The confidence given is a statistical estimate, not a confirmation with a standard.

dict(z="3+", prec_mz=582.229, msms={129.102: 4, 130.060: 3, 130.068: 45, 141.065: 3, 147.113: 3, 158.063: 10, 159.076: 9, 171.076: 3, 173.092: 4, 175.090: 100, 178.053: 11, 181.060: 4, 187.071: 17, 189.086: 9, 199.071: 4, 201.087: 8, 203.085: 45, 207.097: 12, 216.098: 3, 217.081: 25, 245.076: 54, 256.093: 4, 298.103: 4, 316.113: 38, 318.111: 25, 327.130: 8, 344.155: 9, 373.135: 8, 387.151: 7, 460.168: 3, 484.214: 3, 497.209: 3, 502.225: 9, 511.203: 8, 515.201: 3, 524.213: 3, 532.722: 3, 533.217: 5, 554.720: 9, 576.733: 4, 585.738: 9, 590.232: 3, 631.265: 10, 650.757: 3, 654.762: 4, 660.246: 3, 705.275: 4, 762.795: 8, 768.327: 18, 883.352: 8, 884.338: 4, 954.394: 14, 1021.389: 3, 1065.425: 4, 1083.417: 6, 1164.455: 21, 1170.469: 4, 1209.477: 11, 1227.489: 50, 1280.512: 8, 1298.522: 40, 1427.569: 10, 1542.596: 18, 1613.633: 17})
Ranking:
#1 MADEAGSEADHEGTHST, near certain
Chemical formula: C67H101N21O32S
Protein's organism: Homo sapiens
Observed mass: 1743.665 Da
Order taken from the database: G13-T14, S16-T17
Ion assignments: 141.065 -> GT-H2O internal | 159.076 -> GT internal | 173.092 -> EA-CO internal | 175.090 -> a2 | 187.071 -> AD internal | 189.086 -> y2-H2O | 199.071 -> SE-H2O internal | 201.087 -> EA internal | 203.085 -> b2 | 207.097 -> y2 | 216.098 -> AGS internal | 217.081 -> SE internal | 245.076 -> DE internal | 298.103 -> ADE-H2O internal | 316.113 -> ADE internal | 318.111 -> b3 | 344.155 -> y3 | 373.135 -> DEAG internal | 387.151 -> ADEA internal | 484.214 -> y5-H2O | 502.225 -> y5 | 533.217 -> y10-H2O 2+ | 576.733 -> y11-H2O 2+ | 585.738 -> y11 2+ | 631.265 -> y6 | 705.275 -> y14-H2O 2+ | 762.795 -> y15-H2O 2+ | 768.327 -> y7 | 883.352 -> y8 | 954.394 -> y9 | 1065.425 -> y10-H2O | 1083.417 -> y10 | 1170.469 -> y11 | 1209.477 -> y12-H2O | 1227.489 -> y12 | 1280.512 -> y13-H2O | 1298.522 -> y13 | 1427.569 -> y14 | 1542.596 -> y15 | 1613.633 -> y16

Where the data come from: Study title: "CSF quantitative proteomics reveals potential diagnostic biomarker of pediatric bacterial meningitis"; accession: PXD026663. Sample origin: Homo sapiens. The sample: material: cerebrospinal fluid. Digested with trypsin. Instrument | Q Exactive. Fragment peaks have been charge-reduced to 1+ wherever their charge could be determined.